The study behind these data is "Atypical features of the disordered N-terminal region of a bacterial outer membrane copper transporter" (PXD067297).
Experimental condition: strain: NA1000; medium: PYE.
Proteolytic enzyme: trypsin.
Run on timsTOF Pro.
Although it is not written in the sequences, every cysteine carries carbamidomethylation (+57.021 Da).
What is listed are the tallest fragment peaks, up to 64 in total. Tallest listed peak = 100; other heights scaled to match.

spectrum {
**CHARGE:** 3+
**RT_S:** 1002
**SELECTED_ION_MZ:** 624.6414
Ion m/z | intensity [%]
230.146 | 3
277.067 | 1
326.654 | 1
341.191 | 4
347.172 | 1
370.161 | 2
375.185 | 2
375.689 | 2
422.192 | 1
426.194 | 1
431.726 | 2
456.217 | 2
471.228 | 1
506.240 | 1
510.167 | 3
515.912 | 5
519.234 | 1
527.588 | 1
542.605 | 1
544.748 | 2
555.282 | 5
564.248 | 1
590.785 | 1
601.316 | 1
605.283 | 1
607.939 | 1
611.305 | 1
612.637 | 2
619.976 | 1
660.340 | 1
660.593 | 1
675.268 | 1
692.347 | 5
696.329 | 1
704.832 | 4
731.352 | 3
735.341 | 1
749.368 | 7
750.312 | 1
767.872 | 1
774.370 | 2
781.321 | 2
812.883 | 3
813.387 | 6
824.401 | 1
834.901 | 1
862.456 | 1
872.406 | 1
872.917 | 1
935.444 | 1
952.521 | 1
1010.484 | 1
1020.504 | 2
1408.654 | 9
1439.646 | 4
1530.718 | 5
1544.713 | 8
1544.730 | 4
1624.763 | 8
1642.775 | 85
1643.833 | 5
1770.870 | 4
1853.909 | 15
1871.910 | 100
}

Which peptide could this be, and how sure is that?
TKPHCN[Deamidated]IGTIGHVDHGK (98%)

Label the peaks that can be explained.
precursor (1871.910), y15 (1642.775), y13 (1408.654), y15-H2O (1624.763), y7 (749.368), y15-NH3(2+) (813.387), y14(3+) (515.912), y6 (692.347), y5 (555.282), y13(2+) (704.832), y16 (1770.870), y3 (341.191), y7-H2O (731.352), b2 (230.146), y15-H2O(2+) (812.883), y4 (456.217), y10 (1020.504), b6(2+) (370.161), y7(2+) (375.185), y8(2+) (431.726), b11(2+) (590.785), b15(2+) (834.901), y8 (862.456), b9 (1010.484), y13-NH3(2+) (696.329)